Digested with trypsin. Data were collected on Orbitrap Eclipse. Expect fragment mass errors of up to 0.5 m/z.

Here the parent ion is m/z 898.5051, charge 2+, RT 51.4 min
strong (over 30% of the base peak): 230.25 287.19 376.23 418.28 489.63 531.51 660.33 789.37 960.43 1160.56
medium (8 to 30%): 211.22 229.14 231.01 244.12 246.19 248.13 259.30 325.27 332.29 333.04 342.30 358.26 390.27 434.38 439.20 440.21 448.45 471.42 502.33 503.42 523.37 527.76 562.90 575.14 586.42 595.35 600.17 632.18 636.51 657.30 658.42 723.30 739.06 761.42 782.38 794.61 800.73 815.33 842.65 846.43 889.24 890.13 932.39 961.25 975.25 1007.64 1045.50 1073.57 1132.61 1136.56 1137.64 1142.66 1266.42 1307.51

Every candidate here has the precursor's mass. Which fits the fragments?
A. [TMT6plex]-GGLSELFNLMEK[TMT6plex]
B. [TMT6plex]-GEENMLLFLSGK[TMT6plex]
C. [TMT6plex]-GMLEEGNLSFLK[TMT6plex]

C
Count of matched b and y ions: 4 for A, 4 for B and 16 for C.

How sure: 99%
Fragment assignments: 287.19 [b1]; 358.26 [y1-H2O]; 376.23 [y1]; 390.27 [a2]; 418.28 [b2]; 471.42 [y2-H2O]; 636.51 [y3]; 660.33 [b4]; 761.42 [a5]; 789.37 [b5]; 846.43 [b6]; 960.43 [b7]; 961.25 [b7 M+1]; 1007.64 [y7]; 1073.57 [b8]; 1132.61 [a9]; 1136.56 [y8]; 1137.64 [y8 M+1]; 1160.56 [b9]; 1307.51 [b10]